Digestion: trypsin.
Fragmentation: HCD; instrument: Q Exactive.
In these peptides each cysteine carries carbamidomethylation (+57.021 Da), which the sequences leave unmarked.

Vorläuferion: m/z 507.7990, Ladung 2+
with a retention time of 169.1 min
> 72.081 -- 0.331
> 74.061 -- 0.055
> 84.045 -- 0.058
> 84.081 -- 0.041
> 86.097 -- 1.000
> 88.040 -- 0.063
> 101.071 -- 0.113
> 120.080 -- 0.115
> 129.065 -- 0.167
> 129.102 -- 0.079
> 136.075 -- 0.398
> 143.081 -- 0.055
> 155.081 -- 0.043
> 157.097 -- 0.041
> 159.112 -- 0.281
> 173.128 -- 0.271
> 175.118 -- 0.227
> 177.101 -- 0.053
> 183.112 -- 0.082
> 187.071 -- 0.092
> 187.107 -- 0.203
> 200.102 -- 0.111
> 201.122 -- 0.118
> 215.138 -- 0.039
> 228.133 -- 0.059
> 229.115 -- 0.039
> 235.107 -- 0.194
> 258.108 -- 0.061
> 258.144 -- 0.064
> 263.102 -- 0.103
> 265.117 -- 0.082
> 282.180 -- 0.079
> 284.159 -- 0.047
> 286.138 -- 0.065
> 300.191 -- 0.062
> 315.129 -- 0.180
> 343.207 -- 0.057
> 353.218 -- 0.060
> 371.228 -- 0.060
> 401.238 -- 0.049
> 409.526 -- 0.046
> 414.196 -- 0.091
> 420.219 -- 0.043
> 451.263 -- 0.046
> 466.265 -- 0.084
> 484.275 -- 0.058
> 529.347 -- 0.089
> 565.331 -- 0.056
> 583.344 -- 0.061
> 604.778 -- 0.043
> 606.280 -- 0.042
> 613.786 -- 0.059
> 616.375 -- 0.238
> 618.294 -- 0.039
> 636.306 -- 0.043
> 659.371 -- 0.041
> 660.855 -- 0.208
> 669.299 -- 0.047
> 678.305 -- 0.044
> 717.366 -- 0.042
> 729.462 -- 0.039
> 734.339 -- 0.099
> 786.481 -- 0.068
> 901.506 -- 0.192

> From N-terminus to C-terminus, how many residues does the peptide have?
10 residues in total.

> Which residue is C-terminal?
Arginine, symbol R.

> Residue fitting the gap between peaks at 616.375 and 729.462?
The observed gap, 113.087, agrees with the residue mass of leucine or isoleucine (L/I), 113.084.

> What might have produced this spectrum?
#1 LN(+0.98)GLSGLLAR - 99%

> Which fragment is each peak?
86.10 is imm. L/I; 175.12 is y_1; 201.12 is a_2; 229.12 is b_2; 258.14 is a_3; 286.14 is b_3; 371.23 is internal-LSGL; 529.35 is y_5; 616.38 is y_6; 729.46 is y_7; 786.48 is y_8; 901.51 is y_9